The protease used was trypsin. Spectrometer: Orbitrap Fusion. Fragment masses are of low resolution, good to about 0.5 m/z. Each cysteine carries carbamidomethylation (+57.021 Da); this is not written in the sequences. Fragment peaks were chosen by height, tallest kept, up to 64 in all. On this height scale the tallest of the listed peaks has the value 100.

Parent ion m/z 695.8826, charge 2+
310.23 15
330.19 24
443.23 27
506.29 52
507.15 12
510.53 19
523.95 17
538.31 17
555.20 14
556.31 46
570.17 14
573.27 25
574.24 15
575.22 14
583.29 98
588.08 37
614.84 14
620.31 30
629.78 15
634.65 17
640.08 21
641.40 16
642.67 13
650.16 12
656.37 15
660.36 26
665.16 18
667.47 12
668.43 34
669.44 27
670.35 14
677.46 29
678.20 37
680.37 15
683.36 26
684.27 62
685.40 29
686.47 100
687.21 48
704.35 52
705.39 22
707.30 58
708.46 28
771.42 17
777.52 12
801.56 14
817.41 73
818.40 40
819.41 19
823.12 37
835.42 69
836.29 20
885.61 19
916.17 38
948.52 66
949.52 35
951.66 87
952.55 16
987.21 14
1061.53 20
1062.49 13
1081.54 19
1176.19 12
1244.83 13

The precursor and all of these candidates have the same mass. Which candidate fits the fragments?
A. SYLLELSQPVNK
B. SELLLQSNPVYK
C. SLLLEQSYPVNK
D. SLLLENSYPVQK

Candidate B, SELLLQSNPVYK. Matches (b and y ions) = 1 for A, 16 for B, 7 for C and 5 for D.

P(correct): 99%
Annotated peaks: 310.23 -> y2; 330.19 -> b3; 443.23 -> b4; 506.29 -> y4; 507.15 -> y4 13C; 538.31 -> b5-H2O; 556.31 -> b5; 588.08 -> y10 2+; 620.31 -> y5; 656.37 -> a6; 684.27 -> b6; 685.40 -> b6 13C; 687.21 -> prec-H2O 2+; 707.30 -> y6; 708.46 -> y6 13C; 771.42 -> b7; 835.42 -> y7; 836.29 -> y7 13C; 948.52 -> y8; 949.52 -> y8 13C; 1061.53 -> y9; 1062.49 -> y9 13C; 1081.54 -> b10